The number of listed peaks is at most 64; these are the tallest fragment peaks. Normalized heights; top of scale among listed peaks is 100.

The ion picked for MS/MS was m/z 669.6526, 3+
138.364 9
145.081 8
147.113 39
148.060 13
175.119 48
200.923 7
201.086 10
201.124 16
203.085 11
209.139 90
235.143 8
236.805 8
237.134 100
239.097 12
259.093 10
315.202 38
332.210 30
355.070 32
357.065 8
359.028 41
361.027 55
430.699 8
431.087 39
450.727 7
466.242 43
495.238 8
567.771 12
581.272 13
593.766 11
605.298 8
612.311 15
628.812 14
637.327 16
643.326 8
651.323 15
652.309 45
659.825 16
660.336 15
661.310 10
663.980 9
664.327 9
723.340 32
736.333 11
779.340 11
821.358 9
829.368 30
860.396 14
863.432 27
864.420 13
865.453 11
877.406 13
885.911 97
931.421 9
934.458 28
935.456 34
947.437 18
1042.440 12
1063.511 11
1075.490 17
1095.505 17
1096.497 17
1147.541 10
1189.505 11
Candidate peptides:
* HVLTSHEQGASHAADGYAR [very high, 99%]
PTMs: none
Matched intensity: 49%
Bonds covered: 12 of 18
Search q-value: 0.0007
Residues the ladder does not order: T4-Q8, G16-A18
Identified fragments:
175.119,y1
466.242,y4
581.272,y5
652.309,y6
723.340,y7
860.396,y8
430.699,y8^2
947.437,y9
1075.490,y11
829.368,y16^2
885.911,y17^2
935.456,y18^2
237.134,b2
495.238,b9^2
1147.541,b11
593.766,y12-NH3^2
877.406,y17-NH3^2
332.210,b3-H2O
209.139,a2
663.980,prec-NH3^3

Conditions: The sample was digested using trypsin.